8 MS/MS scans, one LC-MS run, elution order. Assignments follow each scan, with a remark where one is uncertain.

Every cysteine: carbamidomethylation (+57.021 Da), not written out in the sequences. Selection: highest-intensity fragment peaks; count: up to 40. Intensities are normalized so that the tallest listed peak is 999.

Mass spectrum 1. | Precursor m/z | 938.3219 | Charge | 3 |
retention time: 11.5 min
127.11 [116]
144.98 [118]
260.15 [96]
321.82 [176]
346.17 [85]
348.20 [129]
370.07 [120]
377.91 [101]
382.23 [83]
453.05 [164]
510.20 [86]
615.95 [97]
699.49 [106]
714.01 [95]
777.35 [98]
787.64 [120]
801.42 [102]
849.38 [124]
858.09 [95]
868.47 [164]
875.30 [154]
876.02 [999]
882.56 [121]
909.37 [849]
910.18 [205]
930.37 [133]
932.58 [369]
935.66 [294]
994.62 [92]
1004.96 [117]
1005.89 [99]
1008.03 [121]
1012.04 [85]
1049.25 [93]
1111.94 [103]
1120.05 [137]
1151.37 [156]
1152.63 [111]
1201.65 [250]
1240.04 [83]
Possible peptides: unidentified

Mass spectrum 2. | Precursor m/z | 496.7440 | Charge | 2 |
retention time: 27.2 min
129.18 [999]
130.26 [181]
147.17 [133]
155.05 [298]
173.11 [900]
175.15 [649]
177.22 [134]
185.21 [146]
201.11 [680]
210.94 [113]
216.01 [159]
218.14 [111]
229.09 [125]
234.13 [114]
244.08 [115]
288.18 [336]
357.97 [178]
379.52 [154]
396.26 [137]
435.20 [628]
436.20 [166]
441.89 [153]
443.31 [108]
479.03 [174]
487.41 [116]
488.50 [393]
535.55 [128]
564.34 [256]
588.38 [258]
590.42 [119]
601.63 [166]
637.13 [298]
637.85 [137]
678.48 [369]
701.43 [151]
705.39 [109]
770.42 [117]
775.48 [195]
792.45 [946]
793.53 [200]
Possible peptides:
1. AENNEFIR, probability 0.95
Elemental formula: C42H65N13O15; Share of listed intensity explained: 48%; Bonds covered: 6 of 7
Peak labels: {"173.11": "a2", "175.15": "y1", "201.11": "b2", "288.18": "y2", "435.20": "y3", "436.20": "y3 13C", "564.34": "y4", "678.48": "y5", "705.39": "b6", "792.45": "y6", "793.53": "y6 13C"}

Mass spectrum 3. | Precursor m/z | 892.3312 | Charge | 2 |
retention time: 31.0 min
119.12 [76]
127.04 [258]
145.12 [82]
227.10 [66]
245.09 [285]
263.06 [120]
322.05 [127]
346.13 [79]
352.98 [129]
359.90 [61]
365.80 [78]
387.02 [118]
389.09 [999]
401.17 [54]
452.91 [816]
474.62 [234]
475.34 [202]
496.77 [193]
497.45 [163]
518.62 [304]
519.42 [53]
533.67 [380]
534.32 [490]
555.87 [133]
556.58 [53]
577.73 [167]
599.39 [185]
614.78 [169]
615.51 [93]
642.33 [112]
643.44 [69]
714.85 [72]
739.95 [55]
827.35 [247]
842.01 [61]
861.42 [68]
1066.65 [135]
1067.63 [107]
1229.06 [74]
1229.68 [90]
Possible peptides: no peptide assigned

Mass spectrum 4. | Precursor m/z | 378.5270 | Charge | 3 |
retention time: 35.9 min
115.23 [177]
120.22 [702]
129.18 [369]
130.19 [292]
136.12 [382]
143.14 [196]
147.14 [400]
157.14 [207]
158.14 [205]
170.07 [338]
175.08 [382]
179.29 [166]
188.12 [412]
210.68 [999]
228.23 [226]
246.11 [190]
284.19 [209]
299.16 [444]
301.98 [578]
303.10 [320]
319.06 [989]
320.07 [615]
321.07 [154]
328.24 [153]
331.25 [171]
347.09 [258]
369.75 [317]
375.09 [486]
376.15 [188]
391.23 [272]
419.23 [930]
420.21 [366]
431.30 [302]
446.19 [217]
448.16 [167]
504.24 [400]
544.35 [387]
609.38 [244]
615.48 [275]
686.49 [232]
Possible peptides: unknown

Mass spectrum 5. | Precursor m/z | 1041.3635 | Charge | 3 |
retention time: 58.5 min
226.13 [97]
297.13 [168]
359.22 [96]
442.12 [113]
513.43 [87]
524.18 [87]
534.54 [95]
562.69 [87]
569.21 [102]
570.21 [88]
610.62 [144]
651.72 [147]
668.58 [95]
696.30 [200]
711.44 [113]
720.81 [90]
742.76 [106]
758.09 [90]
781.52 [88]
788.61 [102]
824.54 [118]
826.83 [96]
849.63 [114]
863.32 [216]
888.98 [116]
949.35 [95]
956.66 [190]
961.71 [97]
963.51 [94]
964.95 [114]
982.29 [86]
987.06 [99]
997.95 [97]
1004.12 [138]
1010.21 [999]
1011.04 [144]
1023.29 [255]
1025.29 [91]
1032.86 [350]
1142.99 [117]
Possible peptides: unknown

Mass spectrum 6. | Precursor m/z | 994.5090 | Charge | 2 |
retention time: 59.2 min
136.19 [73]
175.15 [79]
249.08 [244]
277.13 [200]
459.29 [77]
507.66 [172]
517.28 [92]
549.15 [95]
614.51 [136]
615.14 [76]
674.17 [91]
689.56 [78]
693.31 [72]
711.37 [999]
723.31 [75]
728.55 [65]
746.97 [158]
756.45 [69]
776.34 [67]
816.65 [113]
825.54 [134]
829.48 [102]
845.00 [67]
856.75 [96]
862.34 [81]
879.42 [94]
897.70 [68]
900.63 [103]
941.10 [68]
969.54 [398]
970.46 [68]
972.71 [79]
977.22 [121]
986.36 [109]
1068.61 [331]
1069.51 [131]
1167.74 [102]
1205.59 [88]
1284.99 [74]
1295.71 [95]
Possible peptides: no confident match

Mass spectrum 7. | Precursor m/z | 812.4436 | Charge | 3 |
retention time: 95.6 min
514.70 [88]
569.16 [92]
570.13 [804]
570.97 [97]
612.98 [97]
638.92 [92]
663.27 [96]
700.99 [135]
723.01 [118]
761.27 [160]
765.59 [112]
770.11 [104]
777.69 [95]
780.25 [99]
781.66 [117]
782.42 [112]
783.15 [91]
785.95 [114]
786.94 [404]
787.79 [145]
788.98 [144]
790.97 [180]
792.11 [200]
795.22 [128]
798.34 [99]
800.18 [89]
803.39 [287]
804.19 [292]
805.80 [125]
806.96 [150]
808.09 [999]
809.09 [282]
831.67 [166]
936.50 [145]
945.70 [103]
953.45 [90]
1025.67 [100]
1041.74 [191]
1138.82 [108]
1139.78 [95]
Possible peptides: not identified

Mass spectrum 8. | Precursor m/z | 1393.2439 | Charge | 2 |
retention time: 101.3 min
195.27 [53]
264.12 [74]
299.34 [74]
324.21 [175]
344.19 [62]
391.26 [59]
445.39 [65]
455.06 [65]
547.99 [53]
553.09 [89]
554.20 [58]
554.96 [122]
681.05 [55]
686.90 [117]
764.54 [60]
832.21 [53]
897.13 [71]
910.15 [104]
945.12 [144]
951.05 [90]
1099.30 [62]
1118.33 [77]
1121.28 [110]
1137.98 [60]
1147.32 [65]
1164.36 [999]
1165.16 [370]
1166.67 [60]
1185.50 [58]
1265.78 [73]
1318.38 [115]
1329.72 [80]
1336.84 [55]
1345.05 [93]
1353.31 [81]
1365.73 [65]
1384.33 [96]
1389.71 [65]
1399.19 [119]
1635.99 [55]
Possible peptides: not identified

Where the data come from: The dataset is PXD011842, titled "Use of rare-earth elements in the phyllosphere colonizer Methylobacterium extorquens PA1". The sample originates from Methylorubrum extorquens PA1. Experimental condition: strain: PA1; material: bacterial cells; setting: in planta (Arabidopsis thaliana phyllosphere). Digestion was done with trypsin. The peptide ions were fragmented by HCD; the mass spectrometer was Orbitrap Fusion. Fragment masses are of low resolution, good to about 0.5 m/z.